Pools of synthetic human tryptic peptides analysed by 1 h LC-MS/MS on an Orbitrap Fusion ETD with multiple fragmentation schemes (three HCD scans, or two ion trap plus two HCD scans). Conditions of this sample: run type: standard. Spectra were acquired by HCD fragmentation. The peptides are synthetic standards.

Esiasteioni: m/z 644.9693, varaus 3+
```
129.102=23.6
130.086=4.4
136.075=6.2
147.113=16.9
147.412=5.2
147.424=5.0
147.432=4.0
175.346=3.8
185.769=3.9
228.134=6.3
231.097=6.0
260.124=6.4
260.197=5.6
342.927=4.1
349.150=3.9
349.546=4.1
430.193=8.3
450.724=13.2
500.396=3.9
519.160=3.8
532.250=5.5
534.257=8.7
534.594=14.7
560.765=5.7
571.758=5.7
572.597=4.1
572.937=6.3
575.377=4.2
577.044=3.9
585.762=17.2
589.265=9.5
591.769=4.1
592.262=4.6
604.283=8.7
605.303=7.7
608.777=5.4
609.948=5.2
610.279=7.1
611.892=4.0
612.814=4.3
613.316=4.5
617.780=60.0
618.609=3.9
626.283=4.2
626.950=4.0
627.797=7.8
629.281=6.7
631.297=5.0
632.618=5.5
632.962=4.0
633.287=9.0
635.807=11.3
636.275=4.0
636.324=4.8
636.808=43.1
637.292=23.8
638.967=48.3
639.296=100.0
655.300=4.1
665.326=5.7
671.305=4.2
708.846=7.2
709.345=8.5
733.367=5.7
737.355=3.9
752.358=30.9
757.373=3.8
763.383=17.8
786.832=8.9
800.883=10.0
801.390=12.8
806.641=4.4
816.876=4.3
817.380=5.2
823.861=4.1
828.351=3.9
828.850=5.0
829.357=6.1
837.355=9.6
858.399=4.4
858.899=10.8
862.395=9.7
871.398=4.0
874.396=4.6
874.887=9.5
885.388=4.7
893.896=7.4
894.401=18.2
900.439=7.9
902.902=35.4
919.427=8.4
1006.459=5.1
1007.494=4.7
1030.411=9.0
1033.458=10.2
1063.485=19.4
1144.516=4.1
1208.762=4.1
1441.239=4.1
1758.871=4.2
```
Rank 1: KGDEPQASGYHSEGETLK
Est. probability: 0.99
Runners-up: none in contention
Mods: none; Elemental formula: C81H125N23O32; Precursor error: -0.0 ppm; Bonds covered: 13 of 17; Residues whose order the peaks leave open: P5-Q6, G9-Y10, E13-E15
Peak labels: y1-18 (129.10), y1-17 (130.09), imm(Y) (136.08), y1 (147.11), internal-ET (231.10), y2 (260.20), b4 (430.19), y8^2 (450.72), y10^2 (560.77), b11^2 (585.76), y11^2 (604.28), b12^2 (629.28), b6-18 (637.29), precursor-18^3 (638.97), precursor-17^3 (639.30), b6 (655.30), y14^2 (752.36), y7 (763.38), b15^2 (786.83), y15^2 (816.88), y15^2 isotope (817.38), b16-18^2 (828.35), b16-18^2 isotope (828.85), b16-18^2 2nd isotope (829.36), b16^2 (837.36), y16^2 (874.40), b17-17^2 (885.39), b17^2 (893.90), y8 (900.44), y17^2 (902.90), b10 (1033.46)